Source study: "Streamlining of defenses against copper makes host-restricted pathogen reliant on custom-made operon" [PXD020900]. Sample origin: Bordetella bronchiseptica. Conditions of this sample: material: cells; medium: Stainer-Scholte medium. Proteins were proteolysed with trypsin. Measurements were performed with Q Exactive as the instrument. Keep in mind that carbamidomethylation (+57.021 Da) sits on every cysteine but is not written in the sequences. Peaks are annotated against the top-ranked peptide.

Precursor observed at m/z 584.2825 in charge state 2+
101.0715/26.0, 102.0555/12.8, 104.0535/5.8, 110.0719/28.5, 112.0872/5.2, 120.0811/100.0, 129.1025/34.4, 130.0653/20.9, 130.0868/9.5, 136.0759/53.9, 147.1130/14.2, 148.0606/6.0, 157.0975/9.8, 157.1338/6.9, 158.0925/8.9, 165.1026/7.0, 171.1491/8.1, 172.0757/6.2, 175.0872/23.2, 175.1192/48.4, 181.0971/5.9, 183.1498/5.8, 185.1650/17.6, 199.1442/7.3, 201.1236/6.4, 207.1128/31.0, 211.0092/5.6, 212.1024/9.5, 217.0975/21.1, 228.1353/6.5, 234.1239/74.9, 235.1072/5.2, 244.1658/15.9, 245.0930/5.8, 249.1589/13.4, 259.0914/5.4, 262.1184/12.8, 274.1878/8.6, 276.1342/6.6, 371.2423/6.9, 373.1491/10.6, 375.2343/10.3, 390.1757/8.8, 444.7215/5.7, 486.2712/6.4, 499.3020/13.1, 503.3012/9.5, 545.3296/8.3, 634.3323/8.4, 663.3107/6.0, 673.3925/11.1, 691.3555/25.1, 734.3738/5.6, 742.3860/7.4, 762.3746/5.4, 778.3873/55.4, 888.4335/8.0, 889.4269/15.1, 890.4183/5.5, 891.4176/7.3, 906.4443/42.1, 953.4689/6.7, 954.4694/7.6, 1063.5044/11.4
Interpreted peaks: 175.1192 [y1 +R], 274.1878 [y2 +V], 375.2343 [y3 +T], 634.3323 [y5 +MQ], 691.3555 [y6 +G], 778.3873 [y7 +S], 906.4443 [y8 +Q], 262.1184 [b2 +NF], 390.1757 [b3 +Q], 158.0925 [y1-NH3], 486.2712 [y4-NH3], 888.4335 [y8-H2O], 889.4269 [y8-NH3], 444.7215 [y8-H2O(2+)], 245.0930 [b2-NH3], 373.1491 [b3-NH3], 234.1239 [a2], 201.1236 [internal-TV], 276.1342 [internal-FQ], 101.0715 [imm. Q], 104.0535 [imm. M], 112.0872 [imm. R-NH3], 120.0811 [imm. F]
Proposed sequence: NFQSGMQTVR - 0.99
PTMs: none; Calculated monoisotopic mass: 1166.5502 Da; Matched intensity: 50%; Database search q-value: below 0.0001; Protein's organism: Bordetella bronchiseptica; Precursor neutral mass: 1166.550 Da; Order not shown by the fragments: N1-F2, M6-Q7